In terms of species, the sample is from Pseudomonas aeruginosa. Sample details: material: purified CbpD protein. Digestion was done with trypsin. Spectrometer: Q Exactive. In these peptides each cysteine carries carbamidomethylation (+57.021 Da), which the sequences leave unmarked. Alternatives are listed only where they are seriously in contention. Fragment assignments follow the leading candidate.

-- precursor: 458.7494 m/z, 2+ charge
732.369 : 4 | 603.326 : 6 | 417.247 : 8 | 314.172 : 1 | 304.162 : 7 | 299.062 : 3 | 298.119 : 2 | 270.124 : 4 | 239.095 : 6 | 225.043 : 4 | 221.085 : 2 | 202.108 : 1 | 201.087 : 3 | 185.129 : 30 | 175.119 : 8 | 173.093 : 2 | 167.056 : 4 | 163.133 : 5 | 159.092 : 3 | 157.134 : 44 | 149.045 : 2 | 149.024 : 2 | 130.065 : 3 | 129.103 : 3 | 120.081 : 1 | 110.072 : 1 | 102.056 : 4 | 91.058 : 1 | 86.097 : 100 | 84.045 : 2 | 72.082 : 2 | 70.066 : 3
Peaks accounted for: y_1 +R = 175.119, y_2 +E = 304.162, y_3 +L = 417.247, y_4 +W = 603.326, y_5 +E = 732.369, b_2 +LA = 185.129, b_3 +E = 314.172, a_2 = 157.134, int AE-CO = 173.093, int AE = 201.087, imm(E-H2O) = 84.045, imm(L/I) = 86.097, imm(E) = 102.056, imm(W) = 159.092
Top candidate: LAEWLER (good)
PTMs: none | Precursor mass error: +3.1 ppm | Cleavages seen: 5 of 6 | Observed mass: 915.484 Da